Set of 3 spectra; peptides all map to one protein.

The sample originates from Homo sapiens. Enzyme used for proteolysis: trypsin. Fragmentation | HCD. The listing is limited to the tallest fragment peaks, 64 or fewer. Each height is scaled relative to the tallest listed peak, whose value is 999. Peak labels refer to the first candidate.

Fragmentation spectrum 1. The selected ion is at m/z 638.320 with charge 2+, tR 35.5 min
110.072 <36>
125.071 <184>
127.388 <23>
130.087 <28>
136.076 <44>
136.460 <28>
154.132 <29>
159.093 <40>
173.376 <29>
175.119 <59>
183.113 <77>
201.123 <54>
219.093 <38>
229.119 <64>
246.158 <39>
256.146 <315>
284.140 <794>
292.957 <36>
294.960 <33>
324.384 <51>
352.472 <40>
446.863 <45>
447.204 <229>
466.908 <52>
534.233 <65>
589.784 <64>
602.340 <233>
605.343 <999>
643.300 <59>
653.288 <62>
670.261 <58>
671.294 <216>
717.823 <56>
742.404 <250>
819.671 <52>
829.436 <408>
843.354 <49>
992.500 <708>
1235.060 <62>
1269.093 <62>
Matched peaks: y1+ +R (175.119); y2+ +A (246.158); y5+ +PVY (605.343); y6+ +H (742.404); y7+ +S (829.436); y8+ +Y (992.500); y9++ +W (589.784); b2+ +PW (284.140); b3+ +Y (447.204); b4+ +S (534.233); b5+ +H (671.294); b5-H2O+ (653.288); a2+ (256.146); a5+ (643.300); imm H (110.072); imm Y (136.076); imm W (159.093)
Candidates: {"PWYSHPVYAR": "confident"}

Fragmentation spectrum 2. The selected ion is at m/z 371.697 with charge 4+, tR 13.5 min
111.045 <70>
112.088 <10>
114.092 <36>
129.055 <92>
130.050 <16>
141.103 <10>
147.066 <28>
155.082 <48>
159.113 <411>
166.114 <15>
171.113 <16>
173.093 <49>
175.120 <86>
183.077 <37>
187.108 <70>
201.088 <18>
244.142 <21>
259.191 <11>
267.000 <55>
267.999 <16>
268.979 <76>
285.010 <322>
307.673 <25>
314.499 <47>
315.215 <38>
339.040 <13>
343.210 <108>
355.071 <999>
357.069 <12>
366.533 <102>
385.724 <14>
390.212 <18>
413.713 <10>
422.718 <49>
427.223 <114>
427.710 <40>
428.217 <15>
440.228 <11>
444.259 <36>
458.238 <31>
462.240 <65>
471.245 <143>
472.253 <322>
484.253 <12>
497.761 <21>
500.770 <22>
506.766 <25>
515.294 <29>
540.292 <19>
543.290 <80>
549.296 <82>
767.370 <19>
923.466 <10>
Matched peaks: y1+ +R (175.120); y4+ +PGE (458.238); y5++ +R (307.673); y7++ +TE (422.718); y8++ +P (471.245); y8+++ (314.499); y9++ +A (506.766); b2+ +RS (244.142); b3+ +V (343.210); b4+ +E (472.253); b5+ +A (543.290); y4-H2O+ (440.228); y7-H2O++ (413.713); y8-H2O+ (923.466); y8-H2O++ (462.240); y9-H2O++ (497.761); a3+ (315.215); a4+ (444.259); a5+ (515.294); PTER internal (484.253); imm R-NH3 (112.088)
Candidates: {"RSVEAPTERPGER": "confident"}

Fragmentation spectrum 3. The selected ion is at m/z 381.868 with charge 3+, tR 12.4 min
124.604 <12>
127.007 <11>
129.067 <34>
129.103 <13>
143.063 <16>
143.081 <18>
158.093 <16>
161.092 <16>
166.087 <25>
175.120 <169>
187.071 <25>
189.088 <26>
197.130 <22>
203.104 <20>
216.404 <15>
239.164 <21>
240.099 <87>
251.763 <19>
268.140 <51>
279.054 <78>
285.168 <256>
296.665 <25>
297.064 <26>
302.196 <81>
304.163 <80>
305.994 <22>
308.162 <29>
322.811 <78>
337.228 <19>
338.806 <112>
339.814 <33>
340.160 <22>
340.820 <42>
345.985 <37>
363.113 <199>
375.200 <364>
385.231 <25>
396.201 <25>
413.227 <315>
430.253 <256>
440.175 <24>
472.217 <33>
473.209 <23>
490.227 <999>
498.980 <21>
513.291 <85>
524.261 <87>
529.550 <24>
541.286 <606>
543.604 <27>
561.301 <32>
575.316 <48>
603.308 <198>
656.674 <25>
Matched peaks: y1+ +R (175.120); y2+ +E (304.163); y3+ +A (375.200); y4+ +D (490.227); y5+ +L (603.308); b2+ +RQ (285.168); b3+ +Q (413.227); b4+ +Q (541.286); y1-NH3+ (158.093); y4-H2O+ (472.217); b2-NH3+ (268.140); b3-NH3+ (396.201); b4-NH3+ (524.261); a3+ (385.231); a4+ (513.291); DA internal (187.071)
Candidates: {"RQQQLDAER": "confident"}

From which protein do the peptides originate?
Gem-associated protein 8 (GEMIN8, Q9NWZ8).

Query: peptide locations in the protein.
PWYSHPVYAR (14-23), RQQQLDAER (159-167), RSVEAPTERPGER (184-196).

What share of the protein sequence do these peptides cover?
covered=32; length=242 residues; coverage=13%